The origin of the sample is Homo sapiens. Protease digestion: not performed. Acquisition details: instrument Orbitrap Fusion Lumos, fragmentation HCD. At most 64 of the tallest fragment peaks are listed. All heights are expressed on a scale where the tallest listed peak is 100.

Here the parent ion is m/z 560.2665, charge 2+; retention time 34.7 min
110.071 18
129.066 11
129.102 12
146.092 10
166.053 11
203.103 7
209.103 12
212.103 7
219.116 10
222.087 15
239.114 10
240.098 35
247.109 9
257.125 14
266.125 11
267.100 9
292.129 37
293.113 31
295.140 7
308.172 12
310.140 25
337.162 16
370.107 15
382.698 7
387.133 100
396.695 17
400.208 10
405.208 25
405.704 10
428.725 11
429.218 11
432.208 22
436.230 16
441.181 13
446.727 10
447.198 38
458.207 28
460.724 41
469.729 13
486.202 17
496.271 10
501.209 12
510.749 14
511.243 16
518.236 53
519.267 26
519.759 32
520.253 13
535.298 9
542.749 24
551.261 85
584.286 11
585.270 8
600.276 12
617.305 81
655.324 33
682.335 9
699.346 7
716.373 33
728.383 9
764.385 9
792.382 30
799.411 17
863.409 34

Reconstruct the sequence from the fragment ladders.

The precursor at m/z 560.2665, charge 2+, has a neutral mass of 1118.518 Da.

y ions: C-terminus first, starting mass water plus a proton (19.018):
y2 310.140: +291.122 = a gap consistent with Q + Y
y3 447.198: +137.058 = H
y4 518.236: +71.038 = A
y5 617.305: +99.069 = V
y6 716.373: +99.068 = V
y7 863.409: +147.036 = M(+15.99)
Delta mass, final y ion to intact peptide (MH+): 256.12 = a mass that would fit Q + Q

That gives (256.12 Da)M(ox)VVAH(291.122 Da); these steps do not settle the rest.

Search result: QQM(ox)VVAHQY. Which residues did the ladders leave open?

256.12 Da is QQ, whose residues add up to 256.117.
291.122 Da is QY, whose residues add up to 291.122.
The whole peptide comes to 1118.518 Da, against 1118.518 measured.

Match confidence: 99%
Labelled peaks:
- 110.071: H immonium
- 209.103: internal-AH
- 219.116: internal-M(ox)V-CO
- 239.114: b2-H2O
- 240.098: b2-NH3
- 247.109: internal-M(ox)V
- 257.125: b2
- 266.125: internal-HQ
- 292.129: y2-H2O
- 293.113: y2-NH3
- 308.172: internal-VAH
- 310.140: y2
- 337.162: internal-AHQ
- 387.133: b3-NH3
- 396.695: b7-H2O^2
- 400.208: y7-CH4SO^2
- 405.704: b7^2
- 432.208: y7^2
- 436.230: internal-VAHQ
- 447.198: y3
- 460.724: b8-H2O^2
- 469.729: b8^2
- 486.202: b4-NH3
- 501.209: y4-NH3
- 518.236: y4
- 551.261: parent-H2O^2
- 584.286: b5-H2O
- 585.270: b5-NH3
- 600.276: y5-NH3
- 617.305: y5
- 655.324: b6-H2O
- 699.346: y6-NH3
- 716.373: y6
- 792.382: b7-H2O
- 799.411: y7-CH4SO
- 863.409: y7